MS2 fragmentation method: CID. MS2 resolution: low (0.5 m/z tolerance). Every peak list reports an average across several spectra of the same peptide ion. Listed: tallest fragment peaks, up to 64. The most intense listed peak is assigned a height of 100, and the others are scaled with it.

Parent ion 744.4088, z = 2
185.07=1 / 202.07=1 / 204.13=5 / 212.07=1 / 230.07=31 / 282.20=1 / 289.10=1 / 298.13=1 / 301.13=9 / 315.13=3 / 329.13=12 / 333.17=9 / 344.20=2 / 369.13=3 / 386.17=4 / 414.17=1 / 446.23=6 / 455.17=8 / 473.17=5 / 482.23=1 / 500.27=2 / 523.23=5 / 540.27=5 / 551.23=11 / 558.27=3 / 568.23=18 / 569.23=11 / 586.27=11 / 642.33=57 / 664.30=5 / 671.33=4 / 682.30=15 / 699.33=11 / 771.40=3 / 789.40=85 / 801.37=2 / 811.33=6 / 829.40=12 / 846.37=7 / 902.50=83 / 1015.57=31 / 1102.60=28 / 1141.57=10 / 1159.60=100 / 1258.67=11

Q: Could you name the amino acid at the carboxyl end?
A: K (lysine).

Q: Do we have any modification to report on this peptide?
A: No, there is none to report.

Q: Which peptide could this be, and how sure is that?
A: DNVGSLLFPVIEGK
Posterior probability: 99%

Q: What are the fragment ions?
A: 202.07 (a2) | 204.13 (y2) | 212.07 (b2-H2O) | 230.07 (b2) | 301.13 (a3) | 315.13 (y3-H2O) | 329.13 (b3) | 333.17 (y3) | 369.13 (b4-NH3) | 386.17 (b4) | 446.23 (y4) | 455.17 (b5-H2O) | 473.17 (b5) | 558.27 (a6) | 568.23 (b6-H2O) | 586.27 (b6) | 642.33 (y6) | 671.33 (a7) | 682.30 (b7-NH3) | 699.33 (b7) | 771.40 (y7-H2O) | 789.40 (y7) | 829.40 (b8-NH3) | 846.37 (b8) | 902.50 (y8) | 1015.57 (y9) | 1102.60 (y10) | 1141.57 (y11-H2O) | 1159.60 (y11) | 1258.67 (y12)

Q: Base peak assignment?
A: m/z 1159.60 is y11: the last 11 residues (GSLLFPVIEGK), charge 1+.

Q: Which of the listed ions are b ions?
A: b2, b3, b4, b5, b6, b7 and b8.